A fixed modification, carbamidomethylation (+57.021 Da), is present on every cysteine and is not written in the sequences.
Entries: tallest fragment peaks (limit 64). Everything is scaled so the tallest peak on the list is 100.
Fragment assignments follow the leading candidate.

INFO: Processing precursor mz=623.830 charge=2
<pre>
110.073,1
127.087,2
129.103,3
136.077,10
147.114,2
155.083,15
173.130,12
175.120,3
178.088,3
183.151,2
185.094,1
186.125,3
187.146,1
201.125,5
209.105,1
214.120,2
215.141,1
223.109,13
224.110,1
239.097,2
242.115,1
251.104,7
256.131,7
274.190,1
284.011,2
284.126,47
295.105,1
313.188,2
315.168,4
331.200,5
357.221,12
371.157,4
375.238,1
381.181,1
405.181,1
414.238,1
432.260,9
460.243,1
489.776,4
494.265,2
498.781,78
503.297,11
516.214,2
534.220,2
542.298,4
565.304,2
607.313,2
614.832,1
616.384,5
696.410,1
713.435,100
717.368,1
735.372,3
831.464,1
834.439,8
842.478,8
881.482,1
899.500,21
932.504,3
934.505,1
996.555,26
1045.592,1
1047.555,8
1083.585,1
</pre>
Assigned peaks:
- 175.120: y1 +R
- 274.190: y2 +V
- 375.238: y3 +T
- 432.260: y4 +G
- 503.297: y5 +A
- 616.384: y6 +L
- 713.435: y7 +P
- 357.221: y7^2
- 842.478: y8 +E
- 899.500: y9 +G
- 996.555: y10 +P
- 498.781: y10^2
- 1083.585: y11 +S
- 542.298: y11^2
- 251.104: b2 +YS
- 405.181: b4 +PG
- 534.220: b5 +E
- 696.410: y7-NH3
- 489.776: y10-H2O^2
- 516.214: b5-H2O
- 223.109: a2
- 127.087: PG-CO internal
- 155.083: PG internal
- 173.130: TV-CO internal
- 185.094: SP internal
- 201.125: TV internal
- 242.115: SPG internal
- 284.126: PGE internal
- 371.157: SPGE internal
- 381.181: PGEP internal
- 494.265: PGEPL internal
- 565.304: PGEPLA internal
- 136.077: immonium Y
Top hit: YSPGEPLAGTVR (0.99)
Monoisotopic mass: 1245.6354 Da
Explained intensity: 84%
Cleavages seen: 11 of 11
Source protein: Arrestin domain-containing protein 1 (ARRDC1, Q8N5I2)
Position in protein: 18-29
Taxon: Homo sapiens
Observed mass: 1245.645 Da

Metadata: This one is from Homo sapiens. The experiment used HCD for fragmentation.